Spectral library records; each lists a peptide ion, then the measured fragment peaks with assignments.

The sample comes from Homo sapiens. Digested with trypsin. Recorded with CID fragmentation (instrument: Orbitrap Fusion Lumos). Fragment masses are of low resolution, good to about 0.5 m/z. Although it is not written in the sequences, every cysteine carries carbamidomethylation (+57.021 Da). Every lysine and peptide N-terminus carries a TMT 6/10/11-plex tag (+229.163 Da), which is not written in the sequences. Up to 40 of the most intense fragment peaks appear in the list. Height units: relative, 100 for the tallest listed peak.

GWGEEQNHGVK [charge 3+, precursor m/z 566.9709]
230.16 9
335.41 19 y4^2
366.40 9
376.22 33 y1
377.31 8 y1 M+1
447.66 11
448.31 7
475.35 17 y2
495.15 11
512.17 10
521.04 14 y7^2
532.37 61 y3
533.39 30
535.35 18
552.19 7
555.77 36
558.39 16
561.63 100
584.65 19
604.62 9
613.16 29
654.36 10
659.37 15 b4
660.36 10
662.81 19 b10^2
669.42 7 y4
771.63 20
772.74 9
788.39 11 b5
789.43 9
817.47 9
904.51 8
917.44 10
975.53 15
976.52 13
977.50 7
978.52 10
979.59 11
1030.51 11 b7
1031.54 20
Assignment confidence: near certain

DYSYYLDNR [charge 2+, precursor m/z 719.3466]
230.19 2
255.13 2
272.12 8 y2-17
289.21 36 y2
345.20 6 b1
376.25 2
508.30 3 b2
530.40 2
595.40 4 b3
665.91 4
670.48 11
680.41 3 y5
683.41 2
686.62 3
687.42 13
688.60 2
689.59 2
695.43 3
696.54 2
700.58 2
701.45 5
702.28 4
704.53 2
707.53 2
710.56 19 precursor-18^2
758.41 8 b4
843.48 2 y6
921.48 12 b5
930.42 4 y7
1034.59 9 b6
1093.62 9 y8
1149.59 100 b7
1150.50 5 b7 M+1
1208.57 3
1263.67 4 b8
1279.65 5
1280.64 6
1281.68 4
1282.63 3
1283.58 4
Assignment confidence: near certain

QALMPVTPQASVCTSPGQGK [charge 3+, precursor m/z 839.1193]
358.35 8 b1 or y1-18
433.32 20 y2
532.50 10 y8^2
542.46 8 b3
619.34 10
634.15 27 b10^2
668.74 21 b11-18^2
673.42 63 b4
674.43 26 b4 M+1
715.51 100 y5
716.50 40 y5 M+1
718.14 66 b12-18^2
765.05 7
773.76 42 y13^2
775.50 24
778.47 9
802.55 32 y6
803.24 44
803.87 8
806.45 11
807.50 36
812.55 9
821.53 11
823.71 9
827.55 31
830.42 11
869.60 16 b6
870.63 10 b6 M+1
883.41 22
892.32 54 b15-18^2
903.48 12 y7
904.57 9
922.35 13 y16^2
970.66 52 b7
971.65 28 b7 M+1
1063.63 40 y8
1064.58 24 y8 M+1
1070.94 7
1453.82 14
1801.99 8
Assignment confidence: near certain

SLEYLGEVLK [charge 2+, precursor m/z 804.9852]
230.17 7
317.22 16 b1
376.25 49 y1
402.22 8 a2
430.31 16 b2
489.41 41 y2
531.37 14 a3
559.32 76 b3
588.47 42 y3
694.41 10 a4
710.40 20
717.53 19 y4
721.70 6
722.42 66 b4
726.19 8
727.52 8
746.43 7
773.16 9
774.52 100 y5
786.93 6
795.99 44 precursor-18^2
835.55 57 b5
887.64 45 y6
892.57 21 b6
905.49 6
993.59 7 a7
1019.46 6
1021.57 61 b7
1022.48 7 b7 M+1
1050.72 77 y7
1120.69 47 b8
1179.72 29 y8
1233.75 46 b9
1292.78 19 y9
1379.84 23
1450.87 40
1451.87 38
1452.82 17
1453.84 20
1454.84 34
Assignment confidence: near certain